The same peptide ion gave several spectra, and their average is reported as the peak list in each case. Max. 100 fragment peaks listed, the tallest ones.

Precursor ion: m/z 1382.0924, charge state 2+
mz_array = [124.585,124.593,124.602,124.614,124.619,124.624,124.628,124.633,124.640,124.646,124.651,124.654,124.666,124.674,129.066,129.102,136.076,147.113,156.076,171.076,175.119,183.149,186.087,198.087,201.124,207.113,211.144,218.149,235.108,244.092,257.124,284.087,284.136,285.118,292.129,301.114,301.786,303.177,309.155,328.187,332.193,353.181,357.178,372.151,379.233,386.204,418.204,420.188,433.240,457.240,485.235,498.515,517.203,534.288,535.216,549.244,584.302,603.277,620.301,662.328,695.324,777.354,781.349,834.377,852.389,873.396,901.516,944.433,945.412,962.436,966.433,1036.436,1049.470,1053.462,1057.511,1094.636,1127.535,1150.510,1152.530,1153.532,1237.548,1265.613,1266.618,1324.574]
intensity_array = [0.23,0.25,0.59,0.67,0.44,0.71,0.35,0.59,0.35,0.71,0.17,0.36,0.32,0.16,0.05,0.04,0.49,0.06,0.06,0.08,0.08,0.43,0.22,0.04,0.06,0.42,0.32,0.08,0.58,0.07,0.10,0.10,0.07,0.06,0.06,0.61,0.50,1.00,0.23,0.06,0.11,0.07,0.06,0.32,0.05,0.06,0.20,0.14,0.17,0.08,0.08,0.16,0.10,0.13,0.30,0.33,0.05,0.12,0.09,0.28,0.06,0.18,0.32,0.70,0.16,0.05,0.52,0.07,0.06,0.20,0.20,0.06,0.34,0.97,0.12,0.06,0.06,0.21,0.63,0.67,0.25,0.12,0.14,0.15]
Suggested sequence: LPPASSSTTSGASNT[+79.9663]SSTSQGDIMDQR
Estimated probability: 0.40
Could also be: LPPASSSTTSGAS[+79.9663]NTSSTSQGDIMDQR, probability 0.25; LPPASSSTT[+79.9663]SGASNTSSTSQGDIMDQR, probability 0.05; LPPAS[+79.9663]SSTTSGASNTSSTSQGDIMDQR, probability 0.05
These differ only in where the modification sits.
Labelled peaks, taking the likeliest candidate: y2 303.18, y7 834.38, internal-QGD 301.11, a2 183.15, y9 1049.47, y4 549.24, b2 211.14, y5 662.33, y11 1237.55, y10 1150.51, y3 418.20, y8 962.44, y6 777.35, y12 1324.57, b12 1057.51, y1 175.12, internal-PPAS 353.18, y8-H2O 944.43, y8-NH3 945.41, b4 379.23

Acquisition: Sample organism: Escherichia coli. The spectra were recorded with HCD fragmentation.